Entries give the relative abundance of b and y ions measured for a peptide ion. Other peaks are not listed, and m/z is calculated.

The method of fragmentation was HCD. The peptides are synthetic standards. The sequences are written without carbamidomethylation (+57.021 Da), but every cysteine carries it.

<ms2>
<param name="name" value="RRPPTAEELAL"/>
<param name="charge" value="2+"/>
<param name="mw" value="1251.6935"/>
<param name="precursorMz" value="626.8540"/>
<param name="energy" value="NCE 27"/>
<msms>
  <pt mz="203.139" intensity="15" annotation="y2"/>
  <pt mz="313.210" intensity="34" annotation="b2"/>
  <pt mz="404.725" intensity="22" annotation="b7^2"/>
  <pt mz="469.246" intensity="45" annotation="b8^2"/>
  <pt mz="525.788" intensity="30" annotation="b9^2"/>
  <pt mz="561.307" intensity="100" annotation="b10^2"/>
  <pt mz="940.499" intensity="39" annotation="y9"/>
</msms>
</ms2>

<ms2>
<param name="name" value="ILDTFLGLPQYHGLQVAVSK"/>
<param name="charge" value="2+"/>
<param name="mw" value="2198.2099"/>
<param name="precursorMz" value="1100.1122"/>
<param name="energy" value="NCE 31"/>
<msms>
  <pt mz="147.113" intensity="4" annotation="y1"/>
  <pt mz="227.175" intensity="11" annotation="b2"/>
  <pt mz="234.145" intensity="21" annotation="y2"/>
  <pt mz="333.213" intensity="11" annotation="y3"/>
  <pt mz="342.202" intensity="10" annotation="b3"/>
  <pt mz="404.250" intensity="15" annotation="y4"/>
  <pt mz="443.250" intensity="11" annotation="b4"/>
  <pt mz="503.319" intensity="6" annotation="y5"/>
  <pt mz="590.318" intensity="19" annotation="b5"/>
  <pt mz="631.377" intensity="6" annotation="y6"/>
  <pt mz="663.862" intensity="12" annotation="y12^2"/>
  <pt mz="703.403" intensity="5" annotation="b6"/>
  <pt mz="720.404" intensity="2" annotation="y13^2"/>
  <pt mz="744.461" intensity="2" annotation="y7"/>
  <pt mz="748.915" intensity="5" annotation="y14^2"/>
  <pt mz="760.424" intensity="23" annotation="b7"/>
  <pt mz="801.483" intensity="17" annotation="y8"/>
  <pt mz="805.457" intensity="6" annotation="y15^2"/>
  <pt mz="848.956" intensity="1" annotation="b15^2"/>
  <pt mz="873.508" intensity="8" annotation="b8"/>
  <pt mz="878.991" intensity="2" annotation="y16^2"/>
  <pt mz="929.515" intensity="4" annotation="y17^2"/>
  <pt mz="938.542" intensity="12" annotation="y9"/>
  <pt mz="987.028" intensity="4" annotation="y18^2"/>
  <pt mz="1101.605" intensity="8" annotation="y10"/>
  <pt mz="1229.664" intensity="2" annotation="y11"/>
  <pt mz="1326.716" intensity="100" annotation="y12"/>
  <pt mz="1398.742" intensity="3" annotation="b12"/>
  <pt mz="1439.801" intensity="7" annotation="y13"/>
  <pt mz="1455.763" intensity="1" annotation="b13"/>
  <pt mz="1496.822" intensity="28" annotation="y14"/>
  <pt mz="1609.906" intensity="8" annotation="y15"/>
  <pt mz="1696.906" intensity="2" annotation="b15"/>
  <pt mz="1756.974" intensity="3" annotation="y16"/>
  <pt mz="1795.974" intensity="1" annotation="b16"/>
  <pt mz="1867.011" intensity="3" annotation="b17"/>
  <pt mz="1966.080" intensity="1" annotation="b18"/>
</msms>
</ms2>

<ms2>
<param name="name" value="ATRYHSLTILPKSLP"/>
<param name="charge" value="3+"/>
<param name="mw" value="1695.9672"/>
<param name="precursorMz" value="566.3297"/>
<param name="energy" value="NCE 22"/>
<msms>
  <pt mz="116.071" intensity="98" annotation="y1"/>
  <pt mz="173.092" intensity="6" annotation="b2"/>
  <pt mz="229.155" intensity="7" annotation="y2"/>
  <pt mz="315.161" intensity="5" annotation="b5^2"/>
  <pt mz="327.713" intensity="5" annotation="y6^2"/>
  <pt mz="358.677" intensity="17" annotation="b6^2"/>
  <pt mz="415.219" intensity="42" annotation="b7^2"/>
  <pt mz="465.743" intensity="47" annotation="b8^2"/>
  <pt mz="522.285" intensity="74" annotation="b9^2"/>
  <pt mz="541.334" intensity="60" annotation="y5"/>
  <pt mz="578.827" intensity="72" annotation="b10^2"/>
  <pt mz="627.354" intensity="5" annotation="b11^2"/>
  <pt mz="629.315" intensity="7" annotation="b5"/>
  <pt mz="654.419" intensity="23" annotation="y6"/>
  <pt mz="691.401" intensity="7" annotation="b12^2"/>
  <pt mz="716.347" intensity="5" annotation="b6"/>
  <pt mz="734.917" intensity="32" annotation="b13^2"/>
  <pt mz="762.948" intensity="6" annotation="y13^2"/>
  <pt mz="767.503" intensity="12" annotation="y7"/>
  <pt mz="791.459" intensity="100" annotation="b14^2"/>
  <pt mz="829.432" intensity="5" annotation="b7"/>
  <pt mz="868.550" intensity="22" annotation="y8"/>
  <pt mz="981.634" intensity="4" annotation="y9"/>
  <pt mz="1156.647" intensity="7" annotation="b10"/>
</msms>
</ms2>

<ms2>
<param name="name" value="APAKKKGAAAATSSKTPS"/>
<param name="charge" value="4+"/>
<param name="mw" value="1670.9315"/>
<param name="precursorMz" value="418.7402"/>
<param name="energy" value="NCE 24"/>
<msms>
  <pt mz="106.050" intensity="16" annotation="y1"/>
  <pt mz="169.097" intensity="5" annotation="b2"/>
  <pt mz="203.103" intensity="22" annotation="y2"/>
  <pt mz="240.134" intensity="3" annotation="b3"/>
  <pt mz="260.142" intensity="3" annotation="y5^2"/>
  <pt mz="298.855" intensity="3" annotation="b10^3"/>
  <pt mz="303.658" intensity="10" annotation="y6^2"/>
  <pt mz="304.150" intensity="8" annotation="y3"/>
  <pt mz="312.713" intensity="2" annotation="b6^2"/>
  <pt mz="322.535" intensity="3" annotation="b11^3"/>
  <pt mz="354.182" intensity="6" annotation="y7^2"/>
  <pt mz="356.217" intensity="4" annotation="b12^3"/>
  <pt mz="389.701" intensity="2" annotation="y8^2"/>
  <pt mz="412.261" intensity="6" annotation="b9^2"/>
  <pt mz="414.238" intensity="93" annotation="b14^3"/>
  <pt mz="432.245" intensity="9" annotation="y4"/>
  <pt mz="447.780" intensity="42" annotation="b10^2"/>
  <pt mz="483.298" intensity="100" annotation="b11^2"/>
  <pt mz="490.619" intensity="11" annotation="b16^3"/>
  <pt mz="519.277" intensity="30" annotation="y5"/>
  <pt mz="522.970" intensity="5" annotation="b17^3"/>
  <pt mz="533.822" intensity="29" annotation="b12^2"/>
  <pt mz="577.338" intensity="5" annotation="b13^2"/>
  <pt mz="606.309" intensity="27" annotation="y6"/>
</msms>
</ms2>

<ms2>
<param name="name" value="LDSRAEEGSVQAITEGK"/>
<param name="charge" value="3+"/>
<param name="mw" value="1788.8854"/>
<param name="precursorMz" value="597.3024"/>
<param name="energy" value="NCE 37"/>
<msms>
  <pt mz="147.113" intensity="35" annotation="y1"/>
  <pt mz="204.134" intensity="76" annotation="y2"/>
  <pt mz="229.118" intensity="12" annotation="b2"/>
  <pt mz="333.177" intensity="33" annotation="y3"/>
  <pt mz="401.190" intensity="7" annotation="b7^2"/>
  <pt mz="434.225" intensity="100" annotation="y4"/>
  <pt mz="472.251" intensity="9" annotation="b4"/>
  <pt mz="473.217" intensity="7" annotation="b9^2"/>
  <pt mz="543.289" intensity="4" annotation="b5"/>
  <pt mz="547.309" intensity="46" annotation="y5"/>
  <pt mz="618.346" intensity="79" annotation="y6"/>
  <pt mz="672.331" intensity="22" annotation="b6"/>
  <pt mz="746.404" intensity="35" annotation="y7"/>
  <pt mz="781.394" intensity="5" annotation="y15^2"/>
  <pt mz="801.374" intensity="23" annotation="b7"/>
  <pt mz="838.908" intensity="5" annotation="y16^2"/>
  <pt mz="845.473" intensity="6" annotation="y8"/>
  <pt mz="858.395" intensity="26" annotation="b8"/>
  <pt mz="945.427" intensity="75" annotation="b9"/>
  <pt mz="1044.496" intensity="23" annotation="b10"/>
</msms>
</ms2>

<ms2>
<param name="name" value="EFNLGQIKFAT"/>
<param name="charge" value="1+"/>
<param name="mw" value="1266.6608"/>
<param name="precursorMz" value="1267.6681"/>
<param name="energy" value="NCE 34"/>
<msms>
  <pt mz="191.103" intensity="2" annotation="y2"/>
  <pt mz="277.118" intensity="28" annotation="b2"/>
  <pt mz="338.171" intensity="4" annotation="y3"/>
  <pt mz="391.161" intensity="100" annotation="b3"/>
  <pt mz="466.266" intensity="42" annotation="y4"/>
  <pt mz="504.245" intensity="36" annotation="b4"/>
  <pt mz="561.267" intensity="23" annotation="b5"/>
  <pt mz="579.350" intensity="12" annotation="y5"/>
  <pt mz="689.325" intensity="37" annotation="b6"/>
  <pt mz="764.430" intensity="5" annotation="y7"/>
  <pt mz="802.409" intensity="16" annotation="b7"/>
  <pt mz="930.504" intensity="4" annotation="b8"/>
  <pt mz="1077.573" intensity="19" annotation="b9"/>
  <pt mz="1148.610" intensity="11" annotation="b10"/>
</msms>
</ms2>

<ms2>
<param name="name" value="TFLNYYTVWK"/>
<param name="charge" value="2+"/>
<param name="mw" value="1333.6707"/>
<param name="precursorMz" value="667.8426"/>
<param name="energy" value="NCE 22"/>
<msms>
  <pt mz="147.113" intensity="8" annotation="y1"/>
  <pt mz="249.123" intensity="100" annotation="b2"/>
  <pt mz="333.192" intensity="19" annotation="y2"/>
  <pt mz="362.207" intensity="21" annotation="b3"/>
  <pt mz="430.221" intensity="1" annotation="y6^2"/>
  <pt mz="432.261" intensity="6" annotation="y3"/>
  <pt mz="476.250" intensity="9" annotation="b4"/>
  <pt mz="487.243" intensity="1" annotation="y7^2"/>
  <pt mz="533.308" intensity="14" annotation="y4"/>
  <pt mz="543.785" intensity="16" annotation="y8^2"/>
  <pt mz="617.319" intensity="8" annotation="y9^2"/>
  <pt mz="639.314" intensity="7" annotation="b5"/>
  <pt mz="696.372" intensity="28" annotation="y5"/>
  <pt mz="802.377" intensity="2" annotation="b6"/>
  <pt mz="859.435" intensity="26" annotation="y6"/>
  <pt mz="903.425" intensity="1" annotation="b7"/>
  <pt mz="973.478" intensity="58" annotation="y7"/>
  <pt mz="1002.493" intensity="1" annotation="b8"/>
  <pt mz="1086.562" intensity="84" annotation="y8"/>
  <pt mz="1188.572" intensity="1" annotation="b9"/>
  <pt mz="1233.630" intensity="1" annotation="y9"/>
</msms>
</ms2>

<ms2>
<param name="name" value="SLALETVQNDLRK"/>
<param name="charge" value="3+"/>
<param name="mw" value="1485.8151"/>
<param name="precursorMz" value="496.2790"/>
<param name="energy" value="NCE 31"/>
<msms>
  <pt mz="147.113" intensity="28" annotation="y1"/>
  <pt mz="201.123" intensity="95" annotation="b2"/>
  <pt mz="272.160" intensity="21" annotation="b3"/>
  <pt mz="303.214" intensity="10" annotation="y2"/>
  <pt mz="387.217" intensity="13" annotation="y6^2"/>
  <pt mz="416.298" intensity="33" annotation="y3"/>
  <pt mz="436.751" intensity="8" annotation="y7^2"/>
  <pt mz="487.275" intensity="54" annotation="y8^2"/>
  <pt mz="531.325" intensity="14" annotation="y4"/>
  <pt mz="551.796" intensity="57" annotation="y9^2"/>
  <pt mz="608.338" intensity="47" annotation="y10^2"/>
  <pt mz="643.857" intensity="100" annotation="y11^2"/>
  <pt mz="645.368" intensity="47" annotation="y5"/>
  <pt mz="773.426" intensity="70" annotation="y6"/>
  <pt mz="872.495" intensity="25" annotation="y7"/>
  <pt mz="956.505" intensity="9" annotation="b9"/>
  <pt mz="973.543" intensity="37" annotation="y8"/>
  <pt mz="1102.585" intensity="30" annotation="y9"/>
</msms>
</ms2>

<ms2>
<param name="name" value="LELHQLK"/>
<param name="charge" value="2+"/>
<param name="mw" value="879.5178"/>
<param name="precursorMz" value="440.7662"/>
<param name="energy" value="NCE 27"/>
<msms>
  <pt mz="147.113" intensity="21" annotation="y1"/>
  <pt mz="243.134" intensity="57" annotation="b2"/>
  <pt mz="260.197" intensity="6" annotation="y2"/>
  <pt mz="263.161" intensity="4" annotation="y4^2"/>
  <pt mz="319.703" intensity="33" annotation="y5^2"/>
  <pt mz="356.218" intensity="2" annotation="b3"/>
  <pt mz="384.224" intensity="14" annotation="y6^2"/>
  <pt mz="388.255" intensity="19" annotation="y3"/>
  <pt mz="493.277" intensity="5" annotation="b4"/>
  <pt mz="525.314" intensity="43" annotation="y4"/>
  <pt mz="621.336" intensity="14" annotation="b5"/>
  <pt mz="638.398" intensity="100" annotation="y5"/>
  <pt mz="734.420" intensity="10" annotation="b6"/>
  <pt mz="767.441" intensity="45" annotation="y6"/>
</msms>
</ms2>

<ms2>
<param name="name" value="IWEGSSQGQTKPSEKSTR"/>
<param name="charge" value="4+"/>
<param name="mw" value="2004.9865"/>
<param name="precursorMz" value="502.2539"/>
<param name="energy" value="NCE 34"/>
<msms>
  <pt mz="175.119" intensity="12" annotation="y1"/>
  <pt mz="246.150" intensity="4" annotation="y4^2"/>
  <pt mz="300.171" intensity="26" annotation="b2"/>
  <pt mz="363.199" intensity="12" annotation="y3"/>
  <pt mz="402.714" intensity="31" annotation="y7^2"/>
  <pt mz="406.886" intensity="5" annotation="y11^3"/>
  <pt mz="449.572" intensity="4" annotation="y12^3"/>
  <pt mz="466.762" intensity="14" annotation="y8^2"/>
  <pt mz="478.583" intensity="17" annotation="y13^3"/>
  <pt mz="491.294" intensity="7" annotation="y4"/>
  <pt mz="507.594" intensity="6" annotation="y14^3"/>
  <pt mz="517.285" intensity="16" annotation="y9^2"/>
  <pt mz="526.601" intensity="19" annotation="y15^3"/>
  <pt mz="569.615" intensity="11" annotation="y16^3"/>
  <pt mz="581.315" intensity="7" annotation="y10^2"/>
  <pt mz="609.826" intensity="100" annotation="y11^2"/>
  <pt mz="673.855" intensity="17" annotation="y12^2"/>
  <pt mz="707.368" intensity="6" annotation="y6"/>
  <pt mz="717.371" intensity="22" annotation="y13^2"/>
  <pt mz="760.887" intensity="18" annotation="y14^2"/>
  <pt mz="789.398" intensity="56" annotation="y15^2"/>
  <pt mz="804.421" intensity="73" annotation="y7"/>
  <pt mz="853.919" intensity="18" annotation="y16^2"/>
  <pt mz="932.516" intensity="5" annotation="y8"/>
  <pt mz="1033.564" intensity="4" annotation="y9"/>
</msms>
</ms2>

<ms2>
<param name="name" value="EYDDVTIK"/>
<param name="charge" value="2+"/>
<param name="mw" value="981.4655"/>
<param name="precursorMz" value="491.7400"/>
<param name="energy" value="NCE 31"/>
<msms>
  <pt mz="147.113" intensity="61" annotation="y1"/>
  <pt mz="260.197" intensity="32" annotation="y2"/>
  <pt mz="293.113" intensity="4" annotation="b2"/>
  <pt mz="361.245" intensity="66" annotation="y3"/>
  <pt mz="427.219" intensity="2" annotation="y7^2"/>
  <pt mz="460.313" intensity="53" annotation="y4"/>
  <pt mz="575.340" intensity="38" annotation="y5"/>
  <pt mz="690.367" intensity="100" annotation="y6"/>
  <pt mz="853.430" intensity="7" annotation="y7"/>
</msms>
</ms2>

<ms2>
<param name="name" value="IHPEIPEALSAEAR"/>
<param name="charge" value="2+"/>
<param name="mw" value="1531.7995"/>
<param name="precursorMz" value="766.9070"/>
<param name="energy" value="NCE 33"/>
<msms>
  <pt mz="175.119" intensity="4" annotation="y1"/>
  <pt mz="246.156" intensity="8" annotation="y2"/>
  <pt mz="251.150" intensity="80" annotation="b2"/>
  <pt mz="348.203" intensity="1" annotation="b3"/>
  <pt mz="446.236" intensity="1" annotation="y4"/>
  <pt mz="472.246" intensity="5" annotation="y9^2"/>
  <pt mz="477.246" intensity="5" annotation="b4"/>
  <pt mz="528.788" intensity="2" annotation="y10^2"/>
  <pt mz="533.268" intensity="2" annotation="y5"/>
  <pt mz="590.330" intensity="3" annotation="b5"/>
  <pt mz="641.836" intensity="5" annotation="y12^2"/>
  <pt mz="646.352" intensity="2" annotation="y6"/>
  <pt mz="710.365" intensity="7" annotation="y13^2"/>
  <pt mz="717.389" intensity="6" annotation="y7"/>
  <pt mz="846.432" intensity="2" annotation="y8"/>
  <pt mz="943.484" intensity="47" annotation="y9"/>
  <pt mz="1056.568" intensity="10" annotation="y10"/>
  <pt mz="1185.611" intensity="4" annotation="y11"/>
  <pt mz="1282.664" intensity="100" annotation="y12"/>
</msms>
</ms2>

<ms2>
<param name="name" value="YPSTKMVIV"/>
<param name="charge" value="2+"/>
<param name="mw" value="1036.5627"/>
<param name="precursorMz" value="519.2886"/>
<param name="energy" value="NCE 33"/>
<msms>
  <pt mz="118.086" intensity="66" annotation="y1"/>
  <pt mz="231.170" intensity="64" annotation="y2"/>
  <pt mz="261.123" intensity="39" annotation="b2"/>
  <pt mz="348.155" intensity="9" annotation="b3"/>
  <pt mz="354.673" intensity="3" annotation="b6^2"/>
  <pt mz="404.207" intensity="12" annotation="b7^2"/>
  <pt mz="437.757" intensity="93" annotation="y8^2"/>
  <pt mz="460.749" intensity="2" annotation="b8^2"/>
  <pt mz="577.298" intensity="20" annotation="b5"/>
  <pt mz="589.374" intensity="10" annotation="y5"/>
  <pt mz="690.422" intensity="7" annotation="y6"/>
  <pt mz="708.339" intensity="40" annotation="b6"/>
  <pt mz="777.454" intensity="43" annotation="y7"/>
  <pt mz="807.407" intensity="100" annotation="b7"/>
  <pt mz="874.507" intensity="26" annotation="y8"/>
  <pt mz="920.491" intensity="22" annotation="b8"/>
</msms>
</ms2>